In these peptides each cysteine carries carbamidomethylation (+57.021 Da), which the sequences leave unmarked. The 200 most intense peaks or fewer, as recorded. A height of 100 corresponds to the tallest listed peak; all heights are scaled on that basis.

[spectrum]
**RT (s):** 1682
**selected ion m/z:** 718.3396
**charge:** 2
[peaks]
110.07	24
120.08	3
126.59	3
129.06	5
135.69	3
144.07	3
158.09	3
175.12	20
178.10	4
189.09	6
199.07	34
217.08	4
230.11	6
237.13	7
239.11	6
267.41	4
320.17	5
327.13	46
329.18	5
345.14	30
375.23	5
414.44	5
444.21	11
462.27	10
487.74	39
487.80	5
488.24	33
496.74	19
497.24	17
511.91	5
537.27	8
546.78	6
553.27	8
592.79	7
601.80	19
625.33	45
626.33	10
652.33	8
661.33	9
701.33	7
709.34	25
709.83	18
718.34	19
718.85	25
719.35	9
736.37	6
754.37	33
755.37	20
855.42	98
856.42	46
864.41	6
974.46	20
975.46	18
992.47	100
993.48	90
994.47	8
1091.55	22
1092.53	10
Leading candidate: DTQVHTEYSSLR
Confidence in the match: 0.99
Elemental formula: C60H94N18O23
Calculated monoisotopic mass: 1434.6739 Da
Error: -6.5 ppm
Bond coverage: 9 of 11
Source protein: 4-hydroxyphenylpyruvate dioxygenase (HPD, P32754)
Taxon: Homo sapiens
Assignments: 110.07: immonium H; 158.09: y1-NH3; 175.12: y1; 189.09: a2; 199.07: b2-H2O; 217.08: b2; 230.11: internal-TQ; 237.13: internal-VH; 239.11: internal-HT; 327.13: b3-H2O; 329.18: internal-TQV; 345.14: b3; 375.23: y3; 444.21: b4; 462.27: y4; 487.74: y8-H2O(2+); 488.24: y8-H2O(2+)+i; 496.74: y8(2+); 497.24: y8(2+)+i; 537.27: y9-H2O(2+); 625.33: y5; 709.34: prec-H2O(2+); 718.34: prec(2+); 736.37: y6-H2O; 754.37: y6; 755.37: y6+i; 855.42: y7; 856.42: y7+i; 974.46: y8-H2O; 992.47: y8; 993.48: y8+i; 994.47: y8+2i; 1091.55: y9

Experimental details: Taxon: Homo sapiens. Fragmentation = HCD.